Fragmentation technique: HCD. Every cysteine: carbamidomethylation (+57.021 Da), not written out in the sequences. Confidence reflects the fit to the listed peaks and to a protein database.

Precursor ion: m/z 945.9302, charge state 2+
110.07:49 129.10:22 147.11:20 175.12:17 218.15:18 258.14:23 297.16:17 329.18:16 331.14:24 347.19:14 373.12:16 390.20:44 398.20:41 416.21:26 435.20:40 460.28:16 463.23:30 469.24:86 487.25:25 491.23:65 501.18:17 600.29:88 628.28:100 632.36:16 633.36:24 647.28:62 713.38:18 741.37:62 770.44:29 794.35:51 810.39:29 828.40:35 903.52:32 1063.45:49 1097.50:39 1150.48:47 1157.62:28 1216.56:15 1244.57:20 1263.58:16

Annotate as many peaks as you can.
147.11 y_1+, 435.20 y_3+, 647.28 y_5+, 794.35 y_6+, 1063.45 y_9+, 1150.48 y_10+, 1263.58 y_11+, 491.23 b_4+, 628.28 b_5+, 741.37 b_6+, 828.40 b_7+, 463.23 b_8++, 1097.50 b_10+, 1244.57 b_11+, 129.10 y_1-H2O+, 258.14 y_2-NH3+, 810.39 b_7-H2O+, 600.29 a_5+, 713.38 a_6+, 373.12 PDC internal, 501.18 PDCQ internal, 110.07 H immonium

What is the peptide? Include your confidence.
[Gln->pyro-Glu]-QLEHHISPGDFPDCQK
Chance of being right: 0.99

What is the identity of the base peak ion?
m/z 628.28 is b_5+: the first 5 residues (QLEHH), charge 1+.